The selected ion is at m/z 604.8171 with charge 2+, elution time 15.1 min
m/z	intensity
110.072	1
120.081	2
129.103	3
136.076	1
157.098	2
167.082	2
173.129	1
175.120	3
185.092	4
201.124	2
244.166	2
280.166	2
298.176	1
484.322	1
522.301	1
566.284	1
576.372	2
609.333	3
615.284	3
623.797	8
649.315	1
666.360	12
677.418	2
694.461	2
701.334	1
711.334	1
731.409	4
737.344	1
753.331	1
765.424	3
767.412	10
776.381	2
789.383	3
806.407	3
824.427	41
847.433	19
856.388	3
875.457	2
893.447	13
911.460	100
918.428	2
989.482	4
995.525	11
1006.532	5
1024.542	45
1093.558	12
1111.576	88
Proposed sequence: PSLSGTGSYAIR
Confidence: confident, 99%
Monoisotopic mass: 1207.6197 Da; Organism: Toxoplasma gondii
Peaks accounted for:
175.12	y1
522.30	y4
609.33	y5
666.36	y6
767.41	y7
824.43	y8
911.46	y9
1024.54	y10
1111.58	y11
185.09	b2
298.18	b3
806.41	y8-H2O
893.45	y9-H2O
1006.53	y10-H2O
1093.56	y11-H2O
167.08	b2-H2O
280.17	b3-H2O
157.10	a2
173.13	internal-SL-CO
201.12	internal-SL
136.08	imm Y

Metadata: The study covers Toxoplasma gondii RH and Toxoplasma gondii PRU. Sample conditions: genotype: HA-Flag-tagged MORC, ku80 knockout; material: parasite cell extract, affinity purified eluate gel band; treatment: anti-FLAG pull-down of MORC. Protease for the digest: trypsin.